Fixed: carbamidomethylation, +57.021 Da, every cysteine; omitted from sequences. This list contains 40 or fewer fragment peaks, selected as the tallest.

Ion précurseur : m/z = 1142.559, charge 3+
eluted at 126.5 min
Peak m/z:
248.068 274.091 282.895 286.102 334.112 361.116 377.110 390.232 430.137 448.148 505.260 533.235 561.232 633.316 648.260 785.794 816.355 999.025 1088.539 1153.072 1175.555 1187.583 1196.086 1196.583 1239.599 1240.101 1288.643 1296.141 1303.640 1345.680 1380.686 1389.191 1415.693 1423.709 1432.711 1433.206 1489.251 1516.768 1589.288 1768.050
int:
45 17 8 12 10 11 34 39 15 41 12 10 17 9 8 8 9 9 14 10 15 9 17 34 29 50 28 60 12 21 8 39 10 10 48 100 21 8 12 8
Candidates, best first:
- SCEALSSVLSSQSSSLRELDLSNNNLQDSGVK selected as M+1, probability 90%
Elemental formula: C138H234N42O57S | Theoretical neutral mass: 3423.6424 Da | Matched intensity: 85% | Cleavages seen: 14 of 31 | Stretches of unproven order: S1-C2, S11-D20, S22-L26, S29-K32
Fragment matches: [(1433.206, "y27^2+ isotope"), (1296.141, "y24^2+"), (1240.101, "y23^2+ isotope"), (1432.711, "y27^2+"), (248.068, "b2"), (448.148, "b4"), (1389.191, "y26^2+"), (390.232, "y4"), (1196.583, "y22^2+ isotope"), (377.110, "b3"), (1239.599, "y23^2+"), (1288.643, "y12"), (1345.680, "y25^2+"), (1489.251, "y28^2+"), (561.232, "b5"), (1196.086, "y22^2+"), (430.137, "b4-H2O"), (1175.555, "y11"), (1589.288, "y30^2+"), (505.260, "y5"), (361.116, "internal-CEA"), (533.235, "a5"), (1423.709, "y27-H2O^2+"), (633.316, "y6"), (816.355, "b8-H2O"), (1380.686, "y26-NH3^2+"), (648.260, "b6")]

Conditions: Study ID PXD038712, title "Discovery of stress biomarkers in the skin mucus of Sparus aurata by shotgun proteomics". In terms of species, the sample is from Sparus aurata. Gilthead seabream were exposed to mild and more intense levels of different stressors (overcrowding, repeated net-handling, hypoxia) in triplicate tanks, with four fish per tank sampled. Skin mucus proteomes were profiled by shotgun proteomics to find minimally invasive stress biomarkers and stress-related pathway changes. Sample details: material: skin mucus; treatment: hypoxia. Protein cleavage by trypsin. The mass spectrometer was Q Exactive.